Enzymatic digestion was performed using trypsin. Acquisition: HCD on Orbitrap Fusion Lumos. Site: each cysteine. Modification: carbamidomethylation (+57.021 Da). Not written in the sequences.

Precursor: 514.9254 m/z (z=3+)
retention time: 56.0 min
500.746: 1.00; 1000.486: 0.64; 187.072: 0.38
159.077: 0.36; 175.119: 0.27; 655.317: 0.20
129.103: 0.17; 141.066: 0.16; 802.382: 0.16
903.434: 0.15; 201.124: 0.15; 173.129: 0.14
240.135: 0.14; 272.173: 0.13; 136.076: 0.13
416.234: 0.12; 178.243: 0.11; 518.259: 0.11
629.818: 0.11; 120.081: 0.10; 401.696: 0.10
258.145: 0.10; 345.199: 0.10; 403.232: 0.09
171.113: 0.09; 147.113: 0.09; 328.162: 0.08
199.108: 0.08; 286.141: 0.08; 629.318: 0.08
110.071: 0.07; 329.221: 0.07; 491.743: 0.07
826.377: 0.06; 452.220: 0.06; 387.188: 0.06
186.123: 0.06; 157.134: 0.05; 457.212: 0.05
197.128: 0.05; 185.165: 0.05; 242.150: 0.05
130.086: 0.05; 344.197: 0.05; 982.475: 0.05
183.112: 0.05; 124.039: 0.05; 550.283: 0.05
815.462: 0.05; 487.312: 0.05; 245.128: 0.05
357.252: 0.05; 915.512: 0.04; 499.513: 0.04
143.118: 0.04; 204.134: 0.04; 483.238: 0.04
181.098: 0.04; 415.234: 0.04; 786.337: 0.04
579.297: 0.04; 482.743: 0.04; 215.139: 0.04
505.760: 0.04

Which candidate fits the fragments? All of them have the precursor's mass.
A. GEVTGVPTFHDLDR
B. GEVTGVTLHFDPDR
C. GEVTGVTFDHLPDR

Answer: A
b and y ions matched: 16 for A, 8 for B and 8 for C.

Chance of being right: 0.99
Matched peaks:
110.071  imm(H)
120.081  imm(F)
159.077  a2+
171.113  int PT-CO
173.129  int VT-CO
175.119  y1+
181.098  int PT-H2O
183.112  int VT-H2O
187.072  b2+
197.128  int VP
199.108  int PT
201.124  int VT
258.145  a3+
286.141  b3+
328.162  y5++
387.188  b4+
401.696  y6++
403.232  y3+
452.220  y7++
483.238  int PTFH
491.743  y8-H2O++
500.746  y8++
518.259  y4+
550.283  y9++
629.318  y11++
629.818  y11++ isotope
655.317  y5+
802.382  y6+
903.434  y7+
982.475  y8-H2O+
1000.486  y8+